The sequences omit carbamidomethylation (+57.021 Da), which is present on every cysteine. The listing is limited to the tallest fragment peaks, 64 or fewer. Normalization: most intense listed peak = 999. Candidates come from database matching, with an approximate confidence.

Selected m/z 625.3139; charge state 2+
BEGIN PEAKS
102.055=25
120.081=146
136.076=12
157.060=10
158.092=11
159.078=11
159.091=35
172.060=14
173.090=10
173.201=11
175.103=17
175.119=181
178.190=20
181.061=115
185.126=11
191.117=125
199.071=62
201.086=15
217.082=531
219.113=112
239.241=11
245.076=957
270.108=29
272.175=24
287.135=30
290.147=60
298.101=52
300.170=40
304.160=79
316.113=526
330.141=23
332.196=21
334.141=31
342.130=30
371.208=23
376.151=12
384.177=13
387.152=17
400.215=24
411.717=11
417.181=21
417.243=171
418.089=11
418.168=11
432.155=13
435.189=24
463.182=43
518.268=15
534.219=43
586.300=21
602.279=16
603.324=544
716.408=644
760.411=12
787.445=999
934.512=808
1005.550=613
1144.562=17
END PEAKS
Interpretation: DEAFALWIER - confident, 99%
Modified residues: none
What each peak is: {"175.119": "y1", "304.160": "y2", "417.243": "y3", "603.324": "y4", "716.408": "y5", "787.445": "y6", "934.512": "y7", "1005.550": "y8", "245.076": "b2", "316.113": "b3", "463.182": "b4", "534.219": "b5", "158.092": "y1-NH3", "287.135": "y2-NH3", "400.215": "y3-NH3", "586.300": "y4-NH3", "298.101": "b3-H2O", "217.082": "a2", "435.189": "a4", "173.090": "int EA-CO", "191.117": "int AF-CO", "201.086": "int EA", "219.113": "int AF", "272.175": "int LW-CO", "290.147": "int AFA", "300.170": "int LW", "332.196": "int FAL", "371.208": "int ALW", "102.055": "imm(E)", "120.081": "imm(F)", "159.091": "imm(W)"}

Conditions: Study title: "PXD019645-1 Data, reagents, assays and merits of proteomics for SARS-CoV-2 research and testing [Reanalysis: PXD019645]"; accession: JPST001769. Cleavage enzyme: trypsin. The experiment used Orbitrap Fusion Lumos as its mass spectrometer.